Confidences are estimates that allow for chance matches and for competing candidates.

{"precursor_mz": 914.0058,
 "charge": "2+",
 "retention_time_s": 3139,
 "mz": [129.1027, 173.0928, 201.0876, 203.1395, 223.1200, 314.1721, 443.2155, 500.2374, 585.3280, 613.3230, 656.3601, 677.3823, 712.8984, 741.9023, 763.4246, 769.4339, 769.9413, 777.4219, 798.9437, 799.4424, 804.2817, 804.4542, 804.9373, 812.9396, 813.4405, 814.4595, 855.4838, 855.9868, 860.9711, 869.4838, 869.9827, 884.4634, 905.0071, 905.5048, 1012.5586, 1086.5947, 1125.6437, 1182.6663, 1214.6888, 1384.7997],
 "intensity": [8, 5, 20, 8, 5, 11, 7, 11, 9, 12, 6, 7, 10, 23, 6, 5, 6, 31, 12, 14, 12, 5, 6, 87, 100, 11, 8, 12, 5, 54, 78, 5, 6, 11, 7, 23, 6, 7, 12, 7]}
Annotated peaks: 203.1395 y2+; 1086.5947 y11+; 1214.6888 y12+; 1384.7997 y14+; 201.0876 b2+; 314.1721 b3+; 443.2155 b4+; 500.2374 b5+; 613.3230 b6+; 677.3823 b13++; 741.9023 b14++; 777.4219 b15++; 812.9396 b16++; 869.4838 b17++; 656.3601 y7-H2O+; 860.9711 b17-NH3++; 173.0928 a2+; 585.3280 a6+; 905.0071 precursor-H2O++; 813.4405 b16++ 13C; 869.9827 b17++ 13C; 905.5048 precursor-H2O++ 13C
Interpretation: AEIEGLKGQRASLEAAIA (prob. 0.99)
Modified residues: none
Molecular formula: C78H135N23O27
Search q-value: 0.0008
Protein match: Keratin, type II cytoskeletal 8 (KRT8, P05787)
Position in protein: 319-336
Stretches of unproven order: A1-E2, G8-L13

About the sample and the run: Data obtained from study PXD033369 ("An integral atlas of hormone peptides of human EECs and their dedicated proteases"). The sample was sourced from Homo sapiens. Conditions of this sample: genotype: wild type. Prep note: protease digestion skipped. Acquired on Orbitrap Exploris 480.